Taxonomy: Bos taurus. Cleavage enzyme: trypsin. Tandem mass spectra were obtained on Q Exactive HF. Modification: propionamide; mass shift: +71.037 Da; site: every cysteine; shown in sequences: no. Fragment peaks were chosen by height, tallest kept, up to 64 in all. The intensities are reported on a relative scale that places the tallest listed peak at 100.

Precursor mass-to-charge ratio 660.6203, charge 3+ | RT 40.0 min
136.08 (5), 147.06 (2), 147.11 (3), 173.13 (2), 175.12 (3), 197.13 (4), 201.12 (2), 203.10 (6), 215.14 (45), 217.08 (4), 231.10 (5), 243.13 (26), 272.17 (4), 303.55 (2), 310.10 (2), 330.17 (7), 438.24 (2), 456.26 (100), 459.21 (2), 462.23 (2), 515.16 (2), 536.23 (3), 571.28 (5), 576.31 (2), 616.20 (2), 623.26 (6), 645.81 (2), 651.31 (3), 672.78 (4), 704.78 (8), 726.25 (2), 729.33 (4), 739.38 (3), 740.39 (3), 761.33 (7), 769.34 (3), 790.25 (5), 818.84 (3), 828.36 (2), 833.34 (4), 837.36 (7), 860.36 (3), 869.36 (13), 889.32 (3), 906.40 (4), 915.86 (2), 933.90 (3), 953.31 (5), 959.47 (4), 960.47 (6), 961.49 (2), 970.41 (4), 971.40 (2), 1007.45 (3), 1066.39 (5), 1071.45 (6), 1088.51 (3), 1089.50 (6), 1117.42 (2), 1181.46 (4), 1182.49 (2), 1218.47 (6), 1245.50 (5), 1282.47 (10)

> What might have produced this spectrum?
1. LETDLYCTHM(ox)DDPSPR | firm

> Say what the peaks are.
175.12 = y1 +R, 272.17 = y2 +P, 456.26 = y4 +PS, 571.28 = y5 +D, 833.34 = y7 +M(ox)D, 970.41 = y8 +H, 1071.45 = y9 +T, 536.23 = y9(2+), 1245.50 = y10 +C, 623.26 = y10(2+), 704.78 = y11(2+) +Y, 761.33 = y12(2+) +L, 818.84 = y13(2+) +D, 869.36 = y14(2+) +T, 243.13 = b2 +LE, 459.21 = b4 +TD, 438.24 = y4-18, 769.34 = y7-64, 1007.45 = y9-64, 672.78 = y11-64(2+), 729.33 = y12-64(2+), 837.36 = y14-64(2+), 860.36 = y14-18(2+), 215.14 = a2, 203.10 = internal-ET-28, 217.08 = internal-TD, 231.10 = internal-ET, 330.17 = internal-TDL, 515.16 = internal-HM(ox)DD, 136.08 = imm Y

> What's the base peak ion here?
The signal at m/z 456.26 corresponds to y4, namely the last 4 residues (PSPR), charge 1+.

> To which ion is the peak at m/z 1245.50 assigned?
The ion y10 accounts for m/z 1245.50: the last 10 residues (CTHMDDPSPR), charge 1+.

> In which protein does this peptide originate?
Carbonic anhydrase (CA12, F1MPL2), residues 253 to 268.

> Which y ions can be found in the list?
y1, y2, y4, y5, y7, y8, y9, y10, y11, y12, y13 and y14.